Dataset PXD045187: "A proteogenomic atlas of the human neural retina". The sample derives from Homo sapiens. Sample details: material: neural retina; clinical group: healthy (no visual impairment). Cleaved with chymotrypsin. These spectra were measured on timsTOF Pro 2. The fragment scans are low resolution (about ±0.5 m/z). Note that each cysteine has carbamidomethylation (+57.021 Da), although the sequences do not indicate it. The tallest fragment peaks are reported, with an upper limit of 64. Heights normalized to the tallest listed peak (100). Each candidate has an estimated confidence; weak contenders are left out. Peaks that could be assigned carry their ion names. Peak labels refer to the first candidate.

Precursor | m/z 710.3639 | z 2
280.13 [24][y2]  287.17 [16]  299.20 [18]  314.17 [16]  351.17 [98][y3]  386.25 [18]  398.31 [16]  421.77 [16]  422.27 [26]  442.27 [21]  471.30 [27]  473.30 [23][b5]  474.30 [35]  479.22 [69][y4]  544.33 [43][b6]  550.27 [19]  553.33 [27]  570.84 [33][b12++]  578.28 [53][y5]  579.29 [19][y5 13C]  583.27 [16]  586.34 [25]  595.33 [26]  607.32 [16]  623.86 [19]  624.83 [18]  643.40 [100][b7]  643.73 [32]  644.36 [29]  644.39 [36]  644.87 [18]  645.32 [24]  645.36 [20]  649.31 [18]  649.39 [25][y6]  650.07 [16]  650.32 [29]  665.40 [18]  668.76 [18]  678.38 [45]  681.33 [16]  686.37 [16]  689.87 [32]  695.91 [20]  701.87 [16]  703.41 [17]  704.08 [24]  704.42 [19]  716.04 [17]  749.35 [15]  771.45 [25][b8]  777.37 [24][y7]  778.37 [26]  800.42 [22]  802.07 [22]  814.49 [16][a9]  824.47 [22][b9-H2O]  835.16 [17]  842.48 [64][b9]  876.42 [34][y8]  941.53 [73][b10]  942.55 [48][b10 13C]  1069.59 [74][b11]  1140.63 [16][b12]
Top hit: GTSKVAVQAVQAM[Oxidation]N
Est. probability: 99%
Mods: oxidation on M13; Calculated monoisotopic mass: 1418.7188 Da; Bond coverage: 8 of 13; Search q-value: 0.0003; Protein: Guanylate kinase (GUK1, Q16774); Protein positions: 82-95; Organism: Homo sapiens; Precursor neutral mass: 1418.713 Da; Cleavage: one end was not made by the enzyme; Stretches of unproven order: G1-V5, M13-N14